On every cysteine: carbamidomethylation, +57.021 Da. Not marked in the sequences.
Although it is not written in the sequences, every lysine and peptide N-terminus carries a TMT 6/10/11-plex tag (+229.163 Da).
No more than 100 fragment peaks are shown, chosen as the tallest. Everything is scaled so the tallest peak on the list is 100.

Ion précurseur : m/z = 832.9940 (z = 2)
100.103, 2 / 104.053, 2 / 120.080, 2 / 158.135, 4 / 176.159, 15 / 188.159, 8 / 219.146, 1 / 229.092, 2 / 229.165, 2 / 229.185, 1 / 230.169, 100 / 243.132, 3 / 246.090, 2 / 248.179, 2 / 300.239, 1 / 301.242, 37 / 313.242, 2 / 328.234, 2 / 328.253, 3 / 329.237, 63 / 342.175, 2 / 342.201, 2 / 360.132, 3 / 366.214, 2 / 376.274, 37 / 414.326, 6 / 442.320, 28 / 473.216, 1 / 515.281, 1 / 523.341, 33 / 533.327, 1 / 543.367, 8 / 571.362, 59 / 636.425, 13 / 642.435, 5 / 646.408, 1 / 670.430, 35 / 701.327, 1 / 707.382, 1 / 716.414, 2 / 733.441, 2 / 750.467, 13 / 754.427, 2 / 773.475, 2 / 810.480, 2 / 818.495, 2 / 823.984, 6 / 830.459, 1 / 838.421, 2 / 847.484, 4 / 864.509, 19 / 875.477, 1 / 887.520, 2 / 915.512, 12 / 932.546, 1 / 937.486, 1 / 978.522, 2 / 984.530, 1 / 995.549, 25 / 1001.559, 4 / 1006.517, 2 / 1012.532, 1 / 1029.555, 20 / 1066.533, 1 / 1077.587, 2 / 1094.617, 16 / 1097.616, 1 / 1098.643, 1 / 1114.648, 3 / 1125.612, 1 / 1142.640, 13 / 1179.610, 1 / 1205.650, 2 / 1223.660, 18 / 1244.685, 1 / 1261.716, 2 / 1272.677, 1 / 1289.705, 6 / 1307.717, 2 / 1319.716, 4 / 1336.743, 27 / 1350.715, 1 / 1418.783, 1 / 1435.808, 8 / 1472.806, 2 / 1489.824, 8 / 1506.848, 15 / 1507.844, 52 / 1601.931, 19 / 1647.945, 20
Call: VIEVMNNLFK
Est. probability: 99%
Mods: only the fixed ones; Elemental formula: C71[13C]8H131N15[15N]2O19S; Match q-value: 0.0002
Interpreted peaks:
376.274 → y1
523.341 → y2
636.425 → y3
750.467 → y4
864.509 → y5
995.549 → y6
1094.617 → y7
1223.660 → y8
1336.743 → y9
329.237 → b1
442.320 → b2
571.362 → b3
670.430 → b4
915.512 → b6
1029.555 → b7
1142.640 → b8
1289.705 → b9
733.441 → y4-NH3
847.484 → y5-NH3
978.522 → y6-NH3
1077.587 → y7-NH3
1205.650 → y8-H2O
1319.716 → y9-NH3
1012.532 → b7-NH3
1125.612 → b8-NH3
1272.677 → b9-NH3
301.242 → a1
414.326 → a2
543.367 → a3
642.435 → a4
887.520 → a6
1001.559 → a7
1114.648 → a8
1261.716 → a9
823.984 → precursor-H2O²⁺
229.092 → int NN
243.132 → int IE
246.090 → int MN
342.175 → int NNL
342.201 → int IEV
360.132 → int MNN
473.216 → int MNNL
104.053 → Imm-M
120.080 → Imm-F
230.169 → intact tag

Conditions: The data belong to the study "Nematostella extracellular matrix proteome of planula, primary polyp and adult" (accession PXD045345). The sample was taken from Nematostella vectensis. The sample: material: decellularized mesoglea (extracellular matrix). The proteins were cleaved with trypsin. Run on Q Exactive.